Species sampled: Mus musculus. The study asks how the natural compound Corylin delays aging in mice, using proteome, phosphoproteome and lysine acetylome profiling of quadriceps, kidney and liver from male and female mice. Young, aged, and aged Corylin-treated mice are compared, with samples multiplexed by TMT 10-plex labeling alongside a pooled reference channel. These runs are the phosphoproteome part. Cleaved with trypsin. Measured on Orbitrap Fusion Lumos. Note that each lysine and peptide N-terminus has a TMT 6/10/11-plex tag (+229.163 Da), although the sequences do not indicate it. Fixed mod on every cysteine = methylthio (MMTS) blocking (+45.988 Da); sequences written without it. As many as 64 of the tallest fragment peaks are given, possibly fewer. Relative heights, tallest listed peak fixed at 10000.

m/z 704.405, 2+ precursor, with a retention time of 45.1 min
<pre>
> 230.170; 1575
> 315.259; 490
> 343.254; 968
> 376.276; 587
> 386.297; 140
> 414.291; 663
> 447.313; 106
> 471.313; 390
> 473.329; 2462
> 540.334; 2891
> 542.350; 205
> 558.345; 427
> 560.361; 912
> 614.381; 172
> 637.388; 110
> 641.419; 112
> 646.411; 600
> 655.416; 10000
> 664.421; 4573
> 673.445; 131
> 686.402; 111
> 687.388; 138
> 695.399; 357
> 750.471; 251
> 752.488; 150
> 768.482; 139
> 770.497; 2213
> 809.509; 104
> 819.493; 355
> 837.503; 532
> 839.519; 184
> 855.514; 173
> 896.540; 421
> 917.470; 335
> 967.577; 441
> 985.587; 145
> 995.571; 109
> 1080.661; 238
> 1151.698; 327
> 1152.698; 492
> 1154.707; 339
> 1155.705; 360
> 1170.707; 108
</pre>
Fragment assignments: [(655.416, "precursor-H3PO4 2+"), (540.334, "b4-H3PO4"), (473.329, "y2"), (770.497, "y5"), (230.170, "intact tag"), (343.254, "b1"), (560.361, "y3"), (414.291, "b2"), (376.276, "y1"), (837.503, "b7-H3PO4"), (315.259, "a1"), (967.577, "y8-H3PO4"), (896.540, "y7-H3PO4"), (471.313, "b3"), (695.399, "precursor-H2O 2+"), (917.470, "b7-H2O"), (750.471, "b6-H3PO4"), (542.350, "y3-H2O"), (839.519, "y6-H3PO4"), (752.488, "y5-H2O"), (386.297, "a2"), (673.445, "y4"), (637.388, "b5-H3PO4")]
First choice: LAGS(+79.97)PLSPK
Chance of being right: 0.99
Mods: phosphorylation on S4
Share of listed intensity explained: 74%
Cleavages seen: 8 of 8
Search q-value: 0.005
Protein: Nascent polypeptide-associated complex subunit alpha, muscle-specific form (Naca, P70670)
Location: 1171-1179
Peptide ends: one end was not made by the enzyme
Order not shown by the fragments: none